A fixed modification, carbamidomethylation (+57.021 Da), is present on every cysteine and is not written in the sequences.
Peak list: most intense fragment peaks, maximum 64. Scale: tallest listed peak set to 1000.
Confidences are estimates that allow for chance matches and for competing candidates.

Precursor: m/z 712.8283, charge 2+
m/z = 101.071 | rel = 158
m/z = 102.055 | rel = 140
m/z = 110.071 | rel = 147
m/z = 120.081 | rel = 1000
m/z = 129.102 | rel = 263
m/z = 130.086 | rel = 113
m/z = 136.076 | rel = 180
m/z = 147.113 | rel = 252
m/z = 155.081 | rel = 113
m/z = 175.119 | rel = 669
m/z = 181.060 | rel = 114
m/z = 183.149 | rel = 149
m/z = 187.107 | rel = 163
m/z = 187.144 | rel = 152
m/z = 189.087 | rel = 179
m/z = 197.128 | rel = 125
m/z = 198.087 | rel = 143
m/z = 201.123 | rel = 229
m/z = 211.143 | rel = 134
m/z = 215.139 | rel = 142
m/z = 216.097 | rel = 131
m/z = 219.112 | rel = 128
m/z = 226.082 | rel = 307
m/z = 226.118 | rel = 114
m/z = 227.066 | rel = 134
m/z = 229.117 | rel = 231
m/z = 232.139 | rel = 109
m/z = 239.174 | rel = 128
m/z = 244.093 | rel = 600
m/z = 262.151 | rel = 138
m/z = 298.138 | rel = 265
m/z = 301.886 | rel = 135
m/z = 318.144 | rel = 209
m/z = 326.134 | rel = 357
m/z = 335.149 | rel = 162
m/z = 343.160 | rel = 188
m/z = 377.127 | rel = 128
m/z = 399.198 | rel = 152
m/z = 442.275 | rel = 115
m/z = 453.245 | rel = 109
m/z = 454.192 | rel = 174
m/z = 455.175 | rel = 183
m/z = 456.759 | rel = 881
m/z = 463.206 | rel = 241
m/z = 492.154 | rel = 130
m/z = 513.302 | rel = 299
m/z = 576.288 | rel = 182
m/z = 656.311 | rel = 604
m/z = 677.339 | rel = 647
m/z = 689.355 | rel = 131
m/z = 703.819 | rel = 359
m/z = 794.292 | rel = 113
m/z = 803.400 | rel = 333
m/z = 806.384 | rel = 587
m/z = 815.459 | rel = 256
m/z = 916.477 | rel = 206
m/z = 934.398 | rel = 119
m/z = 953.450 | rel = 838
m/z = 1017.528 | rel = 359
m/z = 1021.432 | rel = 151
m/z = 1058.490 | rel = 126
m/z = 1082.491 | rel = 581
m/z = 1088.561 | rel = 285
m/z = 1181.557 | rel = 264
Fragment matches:
mz,ion
175.119,y1
335.149,y2
463.206,y3
576.288,y4
677.339,y5
806.384,y6
953.450,y7
1082.491,y8
1181.557,y9
244.093,b2
343.160,b3
226.082,b2-H2O
227.066,b2-NH3
326.134,b3-NH3
454.192,b4-H2O
455.175,b4-NH3
101.071,a1
216.097,a2
703.819,precursor-H2O^2
187.144,internal TL-CO
197.128,internal TL-H2O
201.123,internal VE-CO
215.139,internal TL
229.117,internal VE
102.055,imm. E
120.081,imm. F
Match: QDVEFETLQCR
Assignment confidence: 99%
Modified residues: only the fixed ones
Elemental formula: C59H93N17O22S
Protein match: Titin (TTN, A0A2B4R9W1)
Organism: Stylophora pistillata
Neutral mass: 1423.642 Da
Order not fixed by the main ion series: Q1-D2

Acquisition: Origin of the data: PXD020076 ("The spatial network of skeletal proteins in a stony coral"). In terms of species, the sample is from Stylophora pistillata. Sample details: material: skeleton (cleaned skeletal powder); treatment: BS3 cross-linking; extract: EDTA-insoluble skeletal organic matrix. Proteins were cut into peptides with trypsin. Instrument = Q Exactive HF.